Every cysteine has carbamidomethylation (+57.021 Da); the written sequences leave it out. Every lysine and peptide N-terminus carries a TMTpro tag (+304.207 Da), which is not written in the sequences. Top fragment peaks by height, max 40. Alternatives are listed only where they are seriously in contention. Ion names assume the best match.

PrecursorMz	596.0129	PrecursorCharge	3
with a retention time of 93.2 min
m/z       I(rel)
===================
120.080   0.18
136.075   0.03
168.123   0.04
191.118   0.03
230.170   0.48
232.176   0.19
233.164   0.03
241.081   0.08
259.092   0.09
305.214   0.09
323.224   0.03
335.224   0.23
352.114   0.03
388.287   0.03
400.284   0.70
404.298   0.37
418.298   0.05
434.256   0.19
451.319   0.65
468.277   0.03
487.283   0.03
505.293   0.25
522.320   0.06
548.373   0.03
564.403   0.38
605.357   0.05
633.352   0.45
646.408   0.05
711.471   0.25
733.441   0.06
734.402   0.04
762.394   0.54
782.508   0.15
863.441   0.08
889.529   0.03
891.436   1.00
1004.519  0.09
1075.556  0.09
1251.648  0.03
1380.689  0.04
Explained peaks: 451.319 is y1+ +K | 564.403 is y2+ +L | 711.471 is y3+ +F | 782.508 is y4+ +A | 434.256 is b1+ +E | 505.293 is b2+ +A | 633.352 is b3+ +Q | 762.394 is b4+ +E | 891.436 is b5+ +E | 1004.519 is b6+ +I | 1075.556 is b7+ +A | 487.283 is b2-H2O+ | 605.357 is a3+ | 734.402 is a4+ | 863.441 is a5+ | 241.081 is EE-H2O internal | 259.092 is EE internal | 120.080 is F immonium | 305.214 is tag ion
Top hit: EAQEEIAFLK
Est. probability: 0.99
Modifications: only the fixed ones
Formula: C69[13C]14H134N14[15N]4O24
Share of listed intensity explained: 65%
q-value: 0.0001
Source protein: Golgb1 protein (Golgb1, B2RWW2)
Position in protein: 578-587
Precursor neutral mass: 1785.017 Da

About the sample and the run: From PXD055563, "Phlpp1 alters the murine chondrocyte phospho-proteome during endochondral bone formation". The sample material stems from Mus musculus. Experimental condition: material: chondrocytes; extract: total protein (unenriched); fraction: 10. Proteins were digested with trypsin. Data were collected on Orbitrap Fusion Lumos.